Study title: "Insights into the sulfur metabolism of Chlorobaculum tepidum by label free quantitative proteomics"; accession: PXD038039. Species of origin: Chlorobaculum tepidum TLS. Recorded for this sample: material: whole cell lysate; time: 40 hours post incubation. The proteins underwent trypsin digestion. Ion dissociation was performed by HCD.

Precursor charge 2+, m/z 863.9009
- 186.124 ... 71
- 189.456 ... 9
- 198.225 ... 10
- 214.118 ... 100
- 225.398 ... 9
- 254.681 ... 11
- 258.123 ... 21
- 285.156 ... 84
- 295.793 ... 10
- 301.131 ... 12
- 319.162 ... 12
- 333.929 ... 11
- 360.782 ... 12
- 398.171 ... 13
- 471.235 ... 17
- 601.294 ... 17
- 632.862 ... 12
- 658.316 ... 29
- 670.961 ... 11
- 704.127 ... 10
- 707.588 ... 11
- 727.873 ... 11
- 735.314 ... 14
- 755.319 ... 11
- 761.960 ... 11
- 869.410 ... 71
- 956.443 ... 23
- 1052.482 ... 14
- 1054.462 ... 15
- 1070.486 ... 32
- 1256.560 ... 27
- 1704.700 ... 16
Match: NVAWWNSPNGPANDGK
How sure: 99%
Theoretical neutral mass: 1725.7859 Da
Precursor mass error: +0.8 ppm
Matched intensity: 72%
Backbone bonds with an ion: 9 of 15
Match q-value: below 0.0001
Observed mass: 1725.787 Da
Residues whose order the peaks leave open: N1-V2, P8-N9, P11-N13, D14-K16
Ion assignments:
- 186.124 ... 71 (a(2))
- 189.456 ... 9 (unknown)
- 198.225 ... 10 (unknown)
- 214.118 ... 100 (b(2))
- 225.398 ... 9 (unknown)
- 254.681 ... 11 (unknown)
- 258.123 ... 21 (int. AW)
- 285.156 ... 84 (b(3))
- 295.793 ... 10 (unknown)
- 301.131 ... 12 (int. WN)
- 319.162 ... 12 (y(3))
- 333.929 ... 11 (unknown)
- 360.782 ... 12 (unknown)
- 398.171 ... 13 (unknown)
- 471.235 ... 17 (b(4))
- 601.294 ... 17 (y(6))
- 632.862 ... 12 (unknown)
- 658.316 ... 29 (y(7))
- 670.961 ... 11 (unknown)
- 704.127 ... 10 (unknown)
- 707.588 ... 11 (unknown)
- 727.873 ... 11 (unknown)
- 735.314 ... 14 (unknown)
- 755.319 ... 11 (unknown)
- 761.960 ... 11 (unknown)
- 869.410 ... 71 (y(9))
- 956.443 ... 23 (y(10))
- 1052.482 ... 14 (y(11)-H2O)
- 1054.462 ... 15 (unknown)
- 1070.486 ... 32 (y(11))
- 1256.560 ... 27 (y(12))
- 1704.700 ... 16 (unknown)